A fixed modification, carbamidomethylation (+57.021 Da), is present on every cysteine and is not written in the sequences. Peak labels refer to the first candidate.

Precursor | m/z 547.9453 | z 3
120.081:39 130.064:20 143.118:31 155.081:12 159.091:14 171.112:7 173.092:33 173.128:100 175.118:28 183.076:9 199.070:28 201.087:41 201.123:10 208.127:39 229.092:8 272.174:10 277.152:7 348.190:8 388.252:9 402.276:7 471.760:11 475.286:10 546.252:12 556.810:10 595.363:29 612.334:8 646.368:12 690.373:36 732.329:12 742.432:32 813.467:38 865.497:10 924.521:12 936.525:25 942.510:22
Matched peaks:
201.087	b2
120.081	F immonium
813.467	y7
173.092	a2
742.432	y6
143.118	internal-GL-CO
595.363	y5
175.118	y1
942.510	y8
471.760	y8++
556.810	y10++
183.076	b2-H2O
612.334	y11-H2O++
171.112	internal-GL
Best match: EAAEEGLEAFAHIVR
ID confidence: high
Not ruled out: -
Modified residues: none
Theoretical neutral mass: 1640.8158 Da
Error: -1.1 ppm
Cleavages seen: 7 of 14
Protein: TetR family transcriptional regulator (RAM_34550, A0A9R0P2Z0)
Protein's organism: Amycolatopsis mediterranei

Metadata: The sample material stems from Amycolatopsis mediterranei S699. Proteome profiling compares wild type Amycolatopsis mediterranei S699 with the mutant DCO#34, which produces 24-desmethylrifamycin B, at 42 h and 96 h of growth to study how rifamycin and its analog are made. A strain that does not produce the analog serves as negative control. Digestion protease: trypsin. Data were collected on Q Exactive.